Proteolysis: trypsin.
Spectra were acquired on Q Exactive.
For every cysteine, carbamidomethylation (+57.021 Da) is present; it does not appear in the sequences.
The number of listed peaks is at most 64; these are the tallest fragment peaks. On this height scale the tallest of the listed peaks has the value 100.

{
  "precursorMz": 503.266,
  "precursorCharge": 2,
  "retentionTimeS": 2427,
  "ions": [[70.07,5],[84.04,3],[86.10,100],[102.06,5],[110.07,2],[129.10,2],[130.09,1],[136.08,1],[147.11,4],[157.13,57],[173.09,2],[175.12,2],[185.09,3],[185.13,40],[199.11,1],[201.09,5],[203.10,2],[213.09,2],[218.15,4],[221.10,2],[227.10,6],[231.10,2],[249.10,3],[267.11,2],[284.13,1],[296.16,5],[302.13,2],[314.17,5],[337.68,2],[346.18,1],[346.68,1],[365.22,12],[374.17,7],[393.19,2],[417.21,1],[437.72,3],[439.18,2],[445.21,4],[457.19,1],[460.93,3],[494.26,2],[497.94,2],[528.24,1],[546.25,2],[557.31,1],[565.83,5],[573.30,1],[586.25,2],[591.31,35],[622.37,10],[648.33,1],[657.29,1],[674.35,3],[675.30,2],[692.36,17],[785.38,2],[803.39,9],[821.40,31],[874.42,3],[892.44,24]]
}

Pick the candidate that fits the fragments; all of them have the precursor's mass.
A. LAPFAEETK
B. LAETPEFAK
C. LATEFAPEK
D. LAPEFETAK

B. Matched ions (b and y): 4 for A, 12 for B, 6 for C and 5 for D.

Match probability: 99%
Interpreted peaks:
ion	m/z
y1	147.11
y2	218.15
y3	365.22
y4	494.26
y5	591.31
y5^2+	296.16
y6	692.36
y6^2+	346.68
y7	821.40
y8	892.44
b2	185.13
b3	314.17
y1-H2O	129.10
y1-NH3	130.09
y5-H2O	573.30
y6-H2O	674.35
y6-H2O^2+	337.68
y7-H2O	803.39
y8-H2O	874.42
y8-H2O^2+	437.72
a2	157.13
int(AE-CO)	173.09
int(TP)	199.11
int(AE)	201.09
int(ET-CO)	203.10
int(ET-H2O)	213.09
int(PE)	227.10
int(ET)	231.10
int(AET-H2O)	284.13
int(AET)	302.13
int(PEF)	374.17
int(PEFA)	445.21
int(ETPE)	457.19
imm(P)	70.07
imm(E-H2O)	84.04
imm(L/I)	86.10
imm(E)	102.06